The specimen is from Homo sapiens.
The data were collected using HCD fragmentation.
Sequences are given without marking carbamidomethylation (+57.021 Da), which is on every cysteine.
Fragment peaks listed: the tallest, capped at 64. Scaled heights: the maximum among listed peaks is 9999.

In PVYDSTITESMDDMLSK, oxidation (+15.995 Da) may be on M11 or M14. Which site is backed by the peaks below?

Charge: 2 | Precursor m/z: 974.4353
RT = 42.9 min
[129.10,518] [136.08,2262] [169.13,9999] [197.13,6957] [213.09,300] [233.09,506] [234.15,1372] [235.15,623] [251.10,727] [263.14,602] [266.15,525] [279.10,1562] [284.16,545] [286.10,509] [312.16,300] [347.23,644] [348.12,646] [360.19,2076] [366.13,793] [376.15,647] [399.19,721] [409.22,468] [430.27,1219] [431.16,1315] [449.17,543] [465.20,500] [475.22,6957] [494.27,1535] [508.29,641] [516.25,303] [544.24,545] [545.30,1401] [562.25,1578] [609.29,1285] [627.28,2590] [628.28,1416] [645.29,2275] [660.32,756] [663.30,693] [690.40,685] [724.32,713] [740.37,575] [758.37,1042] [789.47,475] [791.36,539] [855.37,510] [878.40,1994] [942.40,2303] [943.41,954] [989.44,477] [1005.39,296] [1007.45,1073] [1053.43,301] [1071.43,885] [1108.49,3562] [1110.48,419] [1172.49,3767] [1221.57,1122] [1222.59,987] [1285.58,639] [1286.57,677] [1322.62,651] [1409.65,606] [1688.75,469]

The site is M14, that is, PVYDSTITESMDDM[Oxidation]LSK. Placement on M14 fits y4 at 494.27, y5 at 609.29 and y6 at 724.32; placement on M11 does not.

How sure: 0.99
Annotated peaks: [(234.15, "y2"), (347.23, "y3"), (494.27, "y4"), (609.29, "y5"), (724.32, "y6"), (855.37, "y7"), (942.40, "y8"), (1071.43, "y9"), (1172.49, "y10"), (1285.58, "y11"), (197.13, "b2"), (360.19, "b3"), (475.22, "b4"), (562.25, "b5"), (663.30, "b6"), (129.10, "y1-H2O"), (430.27, "y4-CH4SO"), (660.32, "y6-CH4SO"), (878.40, "y8-CH4SO"), (1007.45, "y9-CH4SO"), (1053.43, "y9-H2O"), (1108.49, "y10-CH4SO"), (1221.57, "y11-CH4SO"), (1322.62, "y12-CH4SO"), (1409.65, "y13-CH4SO"), (544.24, "b5-H2O"), (645.29, "b6-H2O"), (758.37, "b7-H2O"), (169.13, "a2"), (235.15, "internal VY-CO"), (251.10, "internal YD-CO"), (263.14, "internal VY"), (279.10, "internal YD"), (348.12, "internal ESM"), (366.13, "internal YDS"), (376.15, "internal DM[Oxidation]L"), (449.17, "internal TESM"), (465.20, "internal VYDS"), (136.08, "Y immonium"), (1286.57, "y11 iso1")]